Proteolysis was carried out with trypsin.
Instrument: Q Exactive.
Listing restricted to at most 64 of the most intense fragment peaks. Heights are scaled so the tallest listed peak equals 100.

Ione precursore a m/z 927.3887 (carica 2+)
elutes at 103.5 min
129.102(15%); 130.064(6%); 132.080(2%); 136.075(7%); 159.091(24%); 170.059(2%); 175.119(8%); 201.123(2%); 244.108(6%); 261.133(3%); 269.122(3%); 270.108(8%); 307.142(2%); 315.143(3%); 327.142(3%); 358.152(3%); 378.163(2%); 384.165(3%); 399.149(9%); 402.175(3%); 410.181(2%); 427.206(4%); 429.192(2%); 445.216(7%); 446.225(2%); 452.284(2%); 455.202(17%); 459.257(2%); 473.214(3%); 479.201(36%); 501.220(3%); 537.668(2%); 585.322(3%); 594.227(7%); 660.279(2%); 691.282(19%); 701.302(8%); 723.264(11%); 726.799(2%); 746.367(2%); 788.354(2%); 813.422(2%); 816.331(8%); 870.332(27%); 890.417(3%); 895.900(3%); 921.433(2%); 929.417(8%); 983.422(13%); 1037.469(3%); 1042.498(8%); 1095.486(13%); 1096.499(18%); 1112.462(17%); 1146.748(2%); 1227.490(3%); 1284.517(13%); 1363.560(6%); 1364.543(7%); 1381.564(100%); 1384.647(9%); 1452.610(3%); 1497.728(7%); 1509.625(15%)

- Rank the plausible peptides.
  GTWGAPGDELFEDGSC(+57.02)R
Chance of being right: 0.98

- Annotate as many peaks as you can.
  159.091 (imm(W)); 175.119 (y1); 244.108 (int. WG); 270.108 (int. PGD); 315.143 (int. WGA); 327.142 (b3-H2O); 384.165 (b4-H2O); 399.149 (int. PGDE); 402.175 (b4); 445.216 (a5); 455.202 (b5-H2O); 473.214 (b5); 479.201 (y4); 594.227 (y5); 691.282 (y12++); 723.264 (y6); 726.799 (y13++); 870.332 (y7); 983.422 (y8); 1112.462 (y9); 1227.490 (y10); 1284.517 (y11); 1363.560 (y12-H2O); 1364.543 (y12-NH3); 1381.564 (y12); 1452.610 (y13); 1509.625 (y14)